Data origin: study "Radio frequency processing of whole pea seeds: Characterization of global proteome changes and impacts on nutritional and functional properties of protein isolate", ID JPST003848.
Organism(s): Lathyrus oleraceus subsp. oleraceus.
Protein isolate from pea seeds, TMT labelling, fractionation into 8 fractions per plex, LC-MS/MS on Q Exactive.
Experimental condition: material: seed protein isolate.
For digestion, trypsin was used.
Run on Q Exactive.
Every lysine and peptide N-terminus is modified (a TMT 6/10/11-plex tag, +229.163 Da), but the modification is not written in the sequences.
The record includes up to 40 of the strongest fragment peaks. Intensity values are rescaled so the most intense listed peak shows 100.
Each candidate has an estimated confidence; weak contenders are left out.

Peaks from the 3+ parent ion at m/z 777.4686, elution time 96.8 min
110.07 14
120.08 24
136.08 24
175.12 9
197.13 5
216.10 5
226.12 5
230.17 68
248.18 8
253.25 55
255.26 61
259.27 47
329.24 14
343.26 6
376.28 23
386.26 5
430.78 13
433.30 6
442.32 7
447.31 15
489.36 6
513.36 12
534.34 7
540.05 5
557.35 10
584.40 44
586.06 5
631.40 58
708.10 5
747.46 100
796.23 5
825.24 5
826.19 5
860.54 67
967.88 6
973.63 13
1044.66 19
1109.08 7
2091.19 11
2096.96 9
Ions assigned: 376.28 y1 | 447.31 y2 | 534.34 y3 | 631.40 y4 | 329.24 b1 | 442.32 b2 | 513.36 b3 | 584.40 b4 | 747.46 b5 | 860.54 b6 | 973.63 b7 | 1044.66 b8 | 216.10 int(NT) | 136.08 imm. Y | 230.17 tag ion
Hits: {"VIAAYLLAVLGGNNTPSAK": "99%"}
Mods: only the fixed ones
Theoretical neutral mass: 2329.3775 Da
Mass error: +2.8 ppm
Bonds covered: 12 of 18
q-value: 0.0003
Observed mass: 2329.384 Da
Order not fixed by the main ion series: V9-T15